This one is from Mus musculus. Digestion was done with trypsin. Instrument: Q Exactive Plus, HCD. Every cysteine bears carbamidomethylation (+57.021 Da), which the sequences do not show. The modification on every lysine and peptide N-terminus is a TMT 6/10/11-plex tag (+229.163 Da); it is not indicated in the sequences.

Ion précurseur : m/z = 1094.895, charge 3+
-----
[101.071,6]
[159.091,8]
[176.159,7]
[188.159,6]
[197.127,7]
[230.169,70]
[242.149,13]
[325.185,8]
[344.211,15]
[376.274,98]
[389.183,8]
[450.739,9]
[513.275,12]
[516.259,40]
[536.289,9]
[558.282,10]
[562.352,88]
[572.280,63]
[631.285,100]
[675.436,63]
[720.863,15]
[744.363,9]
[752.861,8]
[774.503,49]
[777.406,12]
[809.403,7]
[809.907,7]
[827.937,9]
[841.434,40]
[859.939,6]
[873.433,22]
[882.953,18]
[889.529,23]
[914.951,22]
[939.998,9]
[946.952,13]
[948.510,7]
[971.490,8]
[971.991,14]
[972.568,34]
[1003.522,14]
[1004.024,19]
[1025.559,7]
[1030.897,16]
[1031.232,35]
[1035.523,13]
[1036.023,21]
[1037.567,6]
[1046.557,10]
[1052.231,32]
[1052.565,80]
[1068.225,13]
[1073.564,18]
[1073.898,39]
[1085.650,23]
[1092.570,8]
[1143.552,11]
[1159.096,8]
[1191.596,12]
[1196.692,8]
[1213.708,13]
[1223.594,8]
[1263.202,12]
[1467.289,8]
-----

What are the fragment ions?
631.285 -> b4+ | 376.274 -> y1+ | 562.352 -> y2+ | 230.169 -> cleaved tag | 675.436 -> y3+ | 572.280 -> b8++ | 774.503 -> y4+ | 516.259 -> b3+ | 1073.898 -> p-CH4SO+++ 13C | 889.529 -> y5+ | 873.433 -> b13++ | 1073.564 -> p-CH4SO+++ | 344.211 -> b1+ | 242.149 -> internal LQ | 513.275 -> internal DLRQ | 1143.552 -> b8+ | 450.739 -> b6++ | 744.363 -> b5+ | 159.091 -> Imm-W | 752.861 -> b11++ | 809.907 -> b12++ 13C | 809.403 -> b12++ | 101.071 -> Imm-Q

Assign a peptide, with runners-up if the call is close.
NGDDLRQDM[Oxidation]LTLQM[Dioxidation]IQLMDVLWK
Certainty: probable

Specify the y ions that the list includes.
y1, y2, y3, y4 and y5.